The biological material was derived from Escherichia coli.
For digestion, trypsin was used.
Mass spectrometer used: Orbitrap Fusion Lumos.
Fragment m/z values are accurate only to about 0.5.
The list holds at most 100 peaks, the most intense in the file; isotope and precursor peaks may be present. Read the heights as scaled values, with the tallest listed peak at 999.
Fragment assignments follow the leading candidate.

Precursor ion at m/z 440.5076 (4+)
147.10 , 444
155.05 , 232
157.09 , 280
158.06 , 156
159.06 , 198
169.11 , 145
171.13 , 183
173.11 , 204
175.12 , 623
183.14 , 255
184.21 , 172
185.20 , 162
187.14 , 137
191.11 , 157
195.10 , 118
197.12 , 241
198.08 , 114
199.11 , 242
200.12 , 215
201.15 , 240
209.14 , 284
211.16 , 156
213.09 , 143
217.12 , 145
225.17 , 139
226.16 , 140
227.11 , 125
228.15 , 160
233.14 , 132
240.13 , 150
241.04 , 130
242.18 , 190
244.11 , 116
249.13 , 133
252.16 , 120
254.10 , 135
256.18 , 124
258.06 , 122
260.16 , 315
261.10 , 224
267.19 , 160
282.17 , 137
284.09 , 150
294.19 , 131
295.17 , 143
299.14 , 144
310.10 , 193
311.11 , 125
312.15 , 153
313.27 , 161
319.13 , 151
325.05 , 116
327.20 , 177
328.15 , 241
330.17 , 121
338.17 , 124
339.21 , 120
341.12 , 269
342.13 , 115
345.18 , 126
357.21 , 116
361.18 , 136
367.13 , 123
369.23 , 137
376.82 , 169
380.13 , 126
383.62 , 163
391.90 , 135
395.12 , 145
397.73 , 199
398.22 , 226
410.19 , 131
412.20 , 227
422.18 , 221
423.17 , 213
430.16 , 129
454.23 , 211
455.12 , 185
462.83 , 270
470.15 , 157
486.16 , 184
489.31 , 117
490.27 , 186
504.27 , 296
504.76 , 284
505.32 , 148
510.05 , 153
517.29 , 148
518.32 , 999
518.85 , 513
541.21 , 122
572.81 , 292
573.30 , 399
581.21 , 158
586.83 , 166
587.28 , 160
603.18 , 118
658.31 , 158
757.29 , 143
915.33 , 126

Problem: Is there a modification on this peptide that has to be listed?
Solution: Negative.

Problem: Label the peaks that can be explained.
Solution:
ion	m/z
y1	147.10
b2	228.15
y2	260.16
b8^2	397.73
b5	470.15
b10^2	518.32
y9^2	518.85
b11^2	586.83
y5	587.28

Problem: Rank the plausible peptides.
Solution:
1) RAGNARPAIQHVLDLK, probability 98%

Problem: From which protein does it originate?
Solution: Replication restart protein PriA (priA, P17888), residues 380 to 395.

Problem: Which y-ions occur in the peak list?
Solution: y1, y2, y5 and y9.